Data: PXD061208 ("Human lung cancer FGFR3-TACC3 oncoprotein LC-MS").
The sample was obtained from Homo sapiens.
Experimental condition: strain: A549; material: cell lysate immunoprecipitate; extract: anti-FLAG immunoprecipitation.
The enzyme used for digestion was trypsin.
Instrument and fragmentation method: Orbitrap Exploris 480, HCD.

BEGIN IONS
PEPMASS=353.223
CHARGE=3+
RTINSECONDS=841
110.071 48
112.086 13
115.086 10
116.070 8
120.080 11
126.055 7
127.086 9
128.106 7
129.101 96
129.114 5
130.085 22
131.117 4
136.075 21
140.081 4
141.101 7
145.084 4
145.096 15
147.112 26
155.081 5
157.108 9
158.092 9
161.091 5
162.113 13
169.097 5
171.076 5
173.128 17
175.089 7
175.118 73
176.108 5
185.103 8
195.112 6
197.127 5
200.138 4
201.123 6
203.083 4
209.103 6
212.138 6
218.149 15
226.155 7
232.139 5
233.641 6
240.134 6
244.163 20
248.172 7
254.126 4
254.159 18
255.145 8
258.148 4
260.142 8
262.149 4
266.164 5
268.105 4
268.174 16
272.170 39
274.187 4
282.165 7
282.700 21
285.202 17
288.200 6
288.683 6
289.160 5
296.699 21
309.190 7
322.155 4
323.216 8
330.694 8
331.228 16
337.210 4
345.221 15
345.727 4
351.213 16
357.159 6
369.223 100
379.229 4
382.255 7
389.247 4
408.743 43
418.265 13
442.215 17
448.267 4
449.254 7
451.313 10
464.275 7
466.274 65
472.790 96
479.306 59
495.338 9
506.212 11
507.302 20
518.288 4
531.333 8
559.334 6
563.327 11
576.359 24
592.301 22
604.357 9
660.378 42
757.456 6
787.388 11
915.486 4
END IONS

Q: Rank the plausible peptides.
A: LKRPPPPPR
Conf.: firm, 99%
Next best: none in contention

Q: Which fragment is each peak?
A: 175.118 = y1, 272.170 = y2, 369.223 = y3, 466.274 = y4, 233.641 = y4^2+, 563.327 = y5, 282.165 = y5^2+, 660.378 = y6, 330.694 = y6^2+, 408.743 = y7^2+, 472.790 = y8^2+, 495.338 = b4, 248.172 = b4^2+, 296.699 = b5^2+, 345.221 = b6^2+, 157.108 = y1-18, 158.092 = y1-17, 254.159 = y2-18, 255.145 = y2-17, 351.213 = y3-18, 448.267 = y4-18, 464.275 = y8-17^2+, 382.255 = internal-KRP, 479.306 = internal-KRPP, 112.086 = imm R-17, 129.114 = imm R

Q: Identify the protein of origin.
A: NHS-like protein 3 (NHSL3, Q9P206), residues 435 to 443.

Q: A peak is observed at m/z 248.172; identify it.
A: The peak at m/z 248.172 is b4^2+: the first 4 residues (LKRP), charge 2+.

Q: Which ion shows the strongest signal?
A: m/z 369.223 is identified as y3, representing the last 3 residues (PPR), charge 1+.